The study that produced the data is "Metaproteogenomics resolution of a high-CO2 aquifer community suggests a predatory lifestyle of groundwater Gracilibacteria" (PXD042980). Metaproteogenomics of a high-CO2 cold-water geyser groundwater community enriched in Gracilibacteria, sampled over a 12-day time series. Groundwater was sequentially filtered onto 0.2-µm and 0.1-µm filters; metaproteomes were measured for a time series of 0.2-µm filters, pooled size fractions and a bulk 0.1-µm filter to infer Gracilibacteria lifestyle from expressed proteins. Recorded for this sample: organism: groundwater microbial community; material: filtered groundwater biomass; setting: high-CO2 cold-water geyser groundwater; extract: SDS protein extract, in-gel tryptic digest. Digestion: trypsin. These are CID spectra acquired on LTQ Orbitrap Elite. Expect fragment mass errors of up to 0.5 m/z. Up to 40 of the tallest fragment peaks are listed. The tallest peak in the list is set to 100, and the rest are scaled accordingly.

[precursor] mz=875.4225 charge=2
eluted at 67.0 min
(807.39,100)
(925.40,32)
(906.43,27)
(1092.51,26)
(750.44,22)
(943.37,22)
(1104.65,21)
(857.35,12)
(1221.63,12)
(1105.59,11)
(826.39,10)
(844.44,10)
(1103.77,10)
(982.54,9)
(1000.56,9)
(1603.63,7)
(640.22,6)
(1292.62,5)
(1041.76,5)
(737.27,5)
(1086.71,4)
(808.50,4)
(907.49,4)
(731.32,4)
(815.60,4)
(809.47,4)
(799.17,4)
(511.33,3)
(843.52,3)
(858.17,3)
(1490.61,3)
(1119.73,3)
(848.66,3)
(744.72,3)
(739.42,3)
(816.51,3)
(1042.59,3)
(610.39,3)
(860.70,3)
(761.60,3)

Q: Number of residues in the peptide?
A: The peptide is 16 residues long.

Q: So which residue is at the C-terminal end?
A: K = lysine.

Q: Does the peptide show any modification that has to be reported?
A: Negative.

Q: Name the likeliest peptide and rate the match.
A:
1. GTIDAAEWVGPYDDLK: firm, 99%

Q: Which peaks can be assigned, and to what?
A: 750.44 y6, 807.39 y7, 906.43 y8, 1092.51 y9, 1221.63 y10, 1292.62 y11, 844.44 b8, 943.37 b9, 1000.56 b10, 1490.61 b14, 1603.63 b15, 511.33 b6-H2O, 640.22 b7-H2O, 826.39 b8-H2O, 925.40 b9-H2O, 982.54 b10-H2O, 808.50 y7 isotope, 907.49 y8 isotope

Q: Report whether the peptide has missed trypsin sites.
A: None were missed.